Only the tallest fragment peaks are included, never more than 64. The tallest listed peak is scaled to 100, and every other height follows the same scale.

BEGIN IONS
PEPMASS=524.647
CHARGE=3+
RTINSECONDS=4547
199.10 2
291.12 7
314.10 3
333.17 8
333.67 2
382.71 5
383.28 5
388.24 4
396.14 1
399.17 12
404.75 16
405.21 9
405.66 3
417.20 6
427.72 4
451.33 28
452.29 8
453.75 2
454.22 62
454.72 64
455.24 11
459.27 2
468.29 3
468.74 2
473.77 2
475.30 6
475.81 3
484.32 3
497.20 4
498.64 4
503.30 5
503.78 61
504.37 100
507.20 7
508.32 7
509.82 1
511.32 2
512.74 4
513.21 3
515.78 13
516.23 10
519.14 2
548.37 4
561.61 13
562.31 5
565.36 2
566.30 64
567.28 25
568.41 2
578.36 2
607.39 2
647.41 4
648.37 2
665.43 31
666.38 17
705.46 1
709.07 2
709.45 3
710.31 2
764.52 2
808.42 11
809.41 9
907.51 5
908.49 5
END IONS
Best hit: [TMTpro]-AAFDVVVDK[TMTpro]
Estimated confidence: 99%
Modified residues: a TMTpro tag on the N-terminus and a TMTpro tag on K9
Calculated monoisotopic mass: 1570.9216 Da
Bond coverage: 5 of 8
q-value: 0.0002
Protein: Putative large multi-functional protein (KY5_0679, A0A291Q2I4)
Protein's organism: Streptomyces formicae
Measured neutral mass: 1570.919 Da
Residues the ladder does not order: A1-D4
Peak labels: {"382.71": "y4++", "404.75": "b5++", "451.33": "y1+", "452.29": "y1+ iso1", "454.72": "b6++", "503.78": "b7++", "548.37": "y2-H2O+", "561.61": "b8++", "566.30": "y2+", "567.28": "y2+ iso1", "647.41": "y3-H2O+", "648.37": "y3-H2O+ iso1", "665.43": "y3+", "666.38": "y3+ iso1", "709.45": "b4+", "710.31": "b4+ iso1", "764.52": "y4+", "808.42": "b5+", "907.51": "b6+"}

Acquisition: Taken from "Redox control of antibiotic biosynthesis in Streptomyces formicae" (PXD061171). This one is from Streptomyces formicae. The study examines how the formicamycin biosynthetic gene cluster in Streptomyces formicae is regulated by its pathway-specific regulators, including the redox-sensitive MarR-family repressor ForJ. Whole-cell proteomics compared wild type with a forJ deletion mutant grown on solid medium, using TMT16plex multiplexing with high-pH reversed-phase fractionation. The sample: material: whole-cell biomass; medium: SFM agar; time: 5 days growth. The peptides result from digestion with trypsin. Spectra were acquired by CID fragmentation; the instrument was Orbitrap Eclipse. Fragment m/z values are accurate only to about 0.5.